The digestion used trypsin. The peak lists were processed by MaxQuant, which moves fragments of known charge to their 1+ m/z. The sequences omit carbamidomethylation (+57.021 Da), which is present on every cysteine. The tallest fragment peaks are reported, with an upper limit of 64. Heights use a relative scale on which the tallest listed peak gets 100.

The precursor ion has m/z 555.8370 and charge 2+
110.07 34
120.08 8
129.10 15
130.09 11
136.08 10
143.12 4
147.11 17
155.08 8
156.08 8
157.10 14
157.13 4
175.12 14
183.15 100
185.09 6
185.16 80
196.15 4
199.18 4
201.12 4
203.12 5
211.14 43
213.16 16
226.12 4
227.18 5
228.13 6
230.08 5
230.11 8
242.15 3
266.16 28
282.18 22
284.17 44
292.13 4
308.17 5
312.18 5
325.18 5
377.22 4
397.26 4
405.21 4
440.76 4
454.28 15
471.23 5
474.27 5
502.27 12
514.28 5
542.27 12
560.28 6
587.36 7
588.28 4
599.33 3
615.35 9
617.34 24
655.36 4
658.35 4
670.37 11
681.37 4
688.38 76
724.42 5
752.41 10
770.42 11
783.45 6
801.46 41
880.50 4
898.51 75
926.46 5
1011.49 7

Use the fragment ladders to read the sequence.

The precursor's neutral mass is 1109.659 Da, given m/z 555.8370 and charge 2+.

y series, C-terminal end first, starting from the mass of water plus a proton (19.018):
y1 147.11: +128.09 = K
y2 284.17: +137.06 = H
y3 397.26: +113.09 = L/I
y4 454.28: +57.02 = G
y5 617.34: +163.06 = Y
y6 688.38: +71.04 = A
y7 801.46: +113.08 = L/I
y8 898.51: +97.05 = P
What is left from the last y ion to MH+: 212.16 = a gap that may be L/I + V (this step gives no order)

That gives [gap 212.16]PLAYGLHK; these steps do not settle the rest. I and L are not distinguished.

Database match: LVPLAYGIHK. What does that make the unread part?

212.16 = LV (calculated 212.152)
Total: 1109.660 Da calculated, 1109.659 Da from the precursor.

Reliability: 99%
Interpreted peaks:
* 110.07 = immonium H
* 129.10 = y1-H2O
* 130.09 = y1-NH3
* 136.08 = immonium Y
* 147.11 = y1
* 183.15 = internal-PL-CO
* 185.16 = a2
* 211.14 = internal-PL
* 213.16 = b2
* 266.16 = y2-H2O
* 282.18 = internal-PLA
* 284.17 = y2
* 292.13 = internal-AYG
* 308.17 = internal-GIH
* 397.26 = y3
* 405.21 = internal-LAYG
* 454.28 = y4
* 471.23 = internal-YGIH
* 502.27 = internal-PLAYG
* 615.35 = internal-PLAYGI
* 617.34 = y5
* 688.38 = y6
* 801.46 = y7
* 898.51 = y8